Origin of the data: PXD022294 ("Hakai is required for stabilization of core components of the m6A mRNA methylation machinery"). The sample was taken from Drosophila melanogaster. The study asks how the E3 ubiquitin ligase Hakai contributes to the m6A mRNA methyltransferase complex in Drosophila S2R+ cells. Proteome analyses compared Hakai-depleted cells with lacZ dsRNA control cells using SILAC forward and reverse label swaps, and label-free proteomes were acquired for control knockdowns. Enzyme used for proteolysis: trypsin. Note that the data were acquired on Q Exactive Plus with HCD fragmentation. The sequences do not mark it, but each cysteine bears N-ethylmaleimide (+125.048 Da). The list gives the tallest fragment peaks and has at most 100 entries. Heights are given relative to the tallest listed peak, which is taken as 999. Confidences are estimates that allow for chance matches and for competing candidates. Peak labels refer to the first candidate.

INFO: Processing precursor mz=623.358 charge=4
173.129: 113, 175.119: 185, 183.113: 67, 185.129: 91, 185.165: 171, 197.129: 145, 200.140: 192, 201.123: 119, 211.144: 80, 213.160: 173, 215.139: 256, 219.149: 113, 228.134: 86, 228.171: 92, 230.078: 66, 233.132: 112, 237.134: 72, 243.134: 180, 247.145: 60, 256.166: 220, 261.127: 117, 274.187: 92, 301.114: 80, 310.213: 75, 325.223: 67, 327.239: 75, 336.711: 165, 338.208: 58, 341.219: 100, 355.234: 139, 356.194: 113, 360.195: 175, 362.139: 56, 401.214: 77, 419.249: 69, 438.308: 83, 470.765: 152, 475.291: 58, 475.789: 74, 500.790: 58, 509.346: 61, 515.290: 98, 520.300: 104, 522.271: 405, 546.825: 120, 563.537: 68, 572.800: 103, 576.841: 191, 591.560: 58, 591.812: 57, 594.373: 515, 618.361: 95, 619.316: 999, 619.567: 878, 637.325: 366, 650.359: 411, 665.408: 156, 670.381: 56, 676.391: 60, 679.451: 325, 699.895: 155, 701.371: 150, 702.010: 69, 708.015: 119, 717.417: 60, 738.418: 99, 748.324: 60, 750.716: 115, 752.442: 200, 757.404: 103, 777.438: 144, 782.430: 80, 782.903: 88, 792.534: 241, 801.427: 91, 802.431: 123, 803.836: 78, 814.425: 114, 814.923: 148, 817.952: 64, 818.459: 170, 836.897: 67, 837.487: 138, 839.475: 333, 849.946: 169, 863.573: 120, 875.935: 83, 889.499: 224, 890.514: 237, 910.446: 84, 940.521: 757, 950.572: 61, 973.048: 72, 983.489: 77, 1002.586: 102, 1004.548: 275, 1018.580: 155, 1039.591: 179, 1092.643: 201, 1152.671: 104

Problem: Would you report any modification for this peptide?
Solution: Yes. On the peptide: oxidation on M13.

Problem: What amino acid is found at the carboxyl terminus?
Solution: Lysine, i.e. K.

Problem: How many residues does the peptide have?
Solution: It has 24 residues.

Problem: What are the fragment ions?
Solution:
* 228.17 = a3
* 256.17 = b3
* 301.11 = AND internal
* 310.21 = PVI internal
* 325.22 = VKP internal
* 327.24 = a4
* 341.22 = y3
* 355.23 = b4
* 360.20 = VM[+15.9949]L internal
* 362.14 = DVM[+15.9949] internal
* 438.31 = IVKP internal
* 470.77 = y9(2+)
* 520.30 = y10(2+)
* 546.83 = b11(2+)
* 576.84 = y11(2+)
* 594.37 = y5
* 618.36 = y12-CH4SO(2+)
* 650.36 = y12(2+)
* 665.41 = y6
* 679.45 = b7
* 699.90 = y13(2+)
* 752.44 = y7
* 757.40 = y14(2+)
* 782.43 = y15-CH4SO(2+)
* 792.53 = b8
* 814.43 = y15(2+)
* 814.92 = y15(2+) iso1
* 817.95 = y16-CH4SO(2+)
* 839.48 = y8
* 849.95 = y16(2+)
* 863.57 = b9
* 940.52 = y9
* 1004.55 = y19(2+)
* 1039.59 = y10
* 1092.64 = b11
* 1152.67 = y11

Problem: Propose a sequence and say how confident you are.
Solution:
  AAIVKPVIANDVM[+15.9949]LVTSSAPRPPK (0.99)
Probably co-isolated: ELIATELTNLK [z=2] - b2 243.13, y4 475.29, y6 717.42, y7 818.46, y8 889.50, y9 1002.59